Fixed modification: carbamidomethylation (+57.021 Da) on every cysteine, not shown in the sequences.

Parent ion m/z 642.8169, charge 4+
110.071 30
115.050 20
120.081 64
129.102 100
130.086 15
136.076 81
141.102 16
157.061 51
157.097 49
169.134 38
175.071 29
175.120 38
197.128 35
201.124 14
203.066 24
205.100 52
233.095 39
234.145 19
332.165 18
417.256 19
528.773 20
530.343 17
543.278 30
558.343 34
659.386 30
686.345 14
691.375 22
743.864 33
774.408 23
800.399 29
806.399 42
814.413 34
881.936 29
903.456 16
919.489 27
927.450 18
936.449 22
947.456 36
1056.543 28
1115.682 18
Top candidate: TMVFPVMYLN[Deamidated]ESVHIDKETASR
ID confidence: 0.98
PTMs: deamidation on N10
Molecular formula: C113H178N28O36S2
Calculated mass: 2567.2400 Da
Bond coverage: 12 of 21
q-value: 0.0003
From protein: Lysosome membrane protein 2 (SCARB2, Q14108)
Position in protein: 403-424
Neutral mass: 2567.238 Da
Assigned peaks: 110.071 = imm(H), 120.081 = imm(F), 136.076 = imm(Y), 169.134 = internal PV-28, 175.120 = y1, 197.128 = internal PV, 205.100 = a2, 233.095 = b2, 332.165 = b3, 528.773 = y9^2, 686.345 = y12^2, 691.375 = y6, 743.864 = y13^2, 800.399 = y14^2, 806.399 = b7, 881.936 = b15^2, 919.489 = y8, 947.456 = y16^2, 1056.543 = y9

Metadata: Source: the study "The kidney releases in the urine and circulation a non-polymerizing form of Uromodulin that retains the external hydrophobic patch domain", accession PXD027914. The sample originates from Homo sapiens. Sample conditions: material: urine; method: Orbitrap Exploris 480, FAIMS 3 compensation voltages, 180 min gradient. Protease for the digest: trypsin. How were the ions fragmented? By HCD.